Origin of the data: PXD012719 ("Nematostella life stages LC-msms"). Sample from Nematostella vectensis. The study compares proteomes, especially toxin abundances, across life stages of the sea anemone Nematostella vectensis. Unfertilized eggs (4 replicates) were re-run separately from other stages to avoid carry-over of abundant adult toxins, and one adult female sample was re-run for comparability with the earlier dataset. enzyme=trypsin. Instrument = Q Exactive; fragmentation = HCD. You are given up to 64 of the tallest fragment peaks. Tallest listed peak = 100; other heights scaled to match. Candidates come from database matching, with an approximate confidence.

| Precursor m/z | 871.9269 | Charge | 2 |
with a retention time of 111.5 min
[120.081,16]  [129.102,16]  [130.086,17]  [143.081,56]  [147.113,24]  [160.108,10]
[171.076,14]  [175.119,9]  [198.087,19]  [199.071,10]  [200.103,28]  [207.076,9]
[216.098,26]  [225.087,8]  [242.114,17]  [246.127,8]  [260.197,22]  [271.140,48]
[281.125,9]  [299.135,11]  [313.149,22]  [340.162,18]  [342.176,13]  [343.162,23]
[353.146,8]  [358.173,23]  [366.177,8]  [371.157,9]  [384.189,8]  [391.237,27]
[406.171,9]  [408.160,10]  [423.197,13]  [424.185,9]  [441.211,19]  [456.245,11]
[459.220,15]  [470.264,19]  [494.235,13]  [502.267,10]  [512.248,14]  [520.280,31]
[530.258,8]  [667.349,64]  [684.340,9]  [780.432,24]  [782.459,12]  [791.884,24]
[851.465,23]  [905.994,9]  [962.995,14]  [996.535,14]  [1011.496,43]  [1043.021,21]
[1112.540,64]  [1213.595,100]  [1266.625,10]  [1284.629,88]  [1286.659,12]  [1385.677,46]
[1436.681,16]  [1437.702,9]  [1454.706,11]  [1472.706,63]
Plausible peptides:
#1 AAQSTATTC[+57.0215]AIFEMLK 0.99
Modified residues: carbamidomethylation on C9 | Chemical formula: C74H123N19O25S2 | Precursor mass error: +0.8 ppm | Matched intensity: 73% | Cleavages seen: 14 of 15 | Taxon: Nematostella vectensis | Observed mass: 1741.839 Da | Stretches of unproven order: none
Interpreted peaks:
[120.081,16] [immonium F]  [129.102,16] [y1-H2O+]  [130.086,17] [y1-NH3+]  [143.081,56] [b2+]  [147.113,24] [y1+]  [160.108,10] [n/a]
[171.076,14] [n/a]  [175.119,9] [n/a]  [198.087,19] [internal QS-H2O]  [199.071,10] [n/a]  [200.103,28] [internal AQ]  [207.076,9] [n/a]
[216.098,26] [internal QS]  [225.087,8] [n/a]  [242.114,17] [n/a]  [246.127,8] [n/a]  [260.197,22] [y2+]  [271.140,48] [b3+]
[281.125,9] [n/a]  [299.135,11] [n/a]  [313.149,22] [n/a]  [340.162,18] [b4-H2O+]  [342.176,13] [n/a]  [343.162,23] [n/a]
[353.146,8] [n/a]  [358.173,23] [b4+]  [366.177,8] [n/a]  [371.157,9] [n/a]  [384.189,8] [n/a]  [391.237,27] [y3+]
[406.171,9] [n/a]  [408.160,10] [internal FEM]  [423.197,13] [n/a]  [424.185,9] [n/a]  [441.211,19] [b5-H2O+]  [456.245,11] [n/a]
[459.220,15] [b5+]  [470.264,19] [n/a]  [494.235,13] [n/a]  [502.267,10] [y4-H2O+]  [512.248,14] [b6-H2O+]  [520.280,31] [y4+]
[530.258,8] [b6+]  [667.349,64] [y5+]  [684.340,9] [y12-H2O++]  [780.432,24] [y6+]  [782.459,12] [n/a]  [791.884,24] [y14-H2O++]
[851.465,23] [y7+]  [905.994,9] [n/a]  [962.995,14] [n/a]  [996.535,14] [n/a]  [1011.496,43] [y8+]  [1043.021,21] [n/a]
[1112.540,64] [y9+]  [1213.595,100] [y10+]  [1266.625,10] [y11-H2O+]  [1284.629,88] [y11+]  [1286.659,12] [n/a]  [1385.677,46] [y12+]
[1436.681,16] [n/a]  [1437.702,9] [n/a]  [1454.706,11] [y13-H2O+]  [1472.706,63] [y13+]